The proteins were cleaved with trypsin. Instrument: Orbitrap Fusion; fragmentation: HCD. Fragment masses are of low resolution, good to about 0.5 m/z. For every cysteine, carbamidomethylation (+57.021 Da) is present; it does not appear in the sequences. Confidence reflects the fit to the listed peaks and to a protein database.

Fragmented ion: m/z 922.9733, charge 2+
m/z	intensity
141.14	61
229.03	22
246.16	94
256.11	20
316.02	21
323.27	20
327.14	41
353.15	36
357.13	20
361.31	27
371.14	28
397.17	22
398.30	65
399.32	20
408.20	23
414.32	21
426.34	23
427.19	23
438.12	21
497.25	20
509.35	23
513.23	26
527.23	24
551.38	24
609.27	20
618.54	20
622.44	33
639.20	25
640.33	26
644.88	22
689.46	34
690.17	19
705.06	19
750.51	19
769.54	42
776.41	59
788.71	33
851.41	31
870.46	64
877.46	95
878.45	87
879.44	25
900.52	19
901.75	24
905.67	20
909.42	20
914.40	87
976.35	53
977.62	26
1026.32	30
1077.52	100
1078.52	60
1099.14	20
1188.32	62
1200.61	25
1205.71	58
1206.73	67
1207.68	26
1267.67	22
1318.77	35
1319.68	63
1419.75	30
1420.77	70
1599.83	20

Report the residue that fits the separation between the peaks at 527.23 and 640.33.
A gap of 113.10 fits leucine or isoleucine (L/I), residue mass 113.08.

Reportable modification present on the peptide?
No modifications to list.

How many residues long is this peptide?
19 residues in total.

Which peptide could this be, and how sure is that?
APTGVTLQTVTSGAAEDAR
Probability: 99%
Other candidates: none found

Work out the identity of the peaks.
246.16 y2; 361.31 y3; 689.46 y7; 776.41 y8; 877.46 y9; 976.35 y10; 1077.52 y11; 1205.71 y12; 1318.77 y13; 1419.75 y14; 788.71 y16^2+; 327.14 b4; 426.34 b5; 527.23 b6; 640.33 b7; 1599.83 b17; 229.03 y2-NH3; 408.20 b5-H2O; 509.35 b6-H2O; 622.44 b7-H2O; 750.51 b8-H2O; 851.41 b9-H2O; 1267.67 b14-NH3; 141.14 a2; 398.30 a5; 914.40 precursor-H2O^2+; 1078.52 y11 13C

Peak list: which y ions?
y2, y3, y7, y8, y9, y10, y11, y12, y13, y14 and y16.

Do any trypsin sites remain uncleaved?
Zero.